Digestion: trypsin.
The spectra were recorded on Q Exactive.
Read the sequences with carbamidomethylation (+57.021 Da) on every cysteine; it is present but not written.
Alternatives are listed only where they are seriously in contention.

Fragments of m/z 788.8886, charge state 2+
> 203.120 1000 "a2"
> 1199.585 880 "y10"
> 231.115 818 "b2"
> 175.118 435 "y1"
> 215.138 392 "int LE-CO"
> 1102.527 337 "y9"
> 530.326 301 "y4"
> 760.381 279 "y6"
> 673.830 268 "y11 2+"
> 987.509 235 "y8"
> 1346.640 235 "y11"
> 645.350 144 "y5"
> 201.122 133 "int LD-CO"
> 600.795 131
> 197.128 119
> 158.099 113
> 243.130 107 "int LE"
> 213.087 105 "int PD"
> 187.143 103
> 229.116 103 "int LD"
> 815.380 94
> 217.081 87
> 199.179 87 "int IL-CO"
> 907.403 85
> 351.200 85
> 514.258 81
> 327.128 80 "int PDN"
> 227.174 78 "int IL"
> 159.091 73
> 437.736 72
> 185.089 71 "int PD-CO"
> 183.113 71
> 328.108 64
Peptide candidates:
* MVFPDNLDDILER (prob. 99%)
Modifications: none; Chemical formula: C69H109N17O23S; Calculated monoisotopic mass: 1575.7603 Da; Error: +1.5 ppm; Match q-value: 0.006; Cleavage: one end was not made by the enzyme; Order taken from the database: M1-V2, N6-L7, I10-E12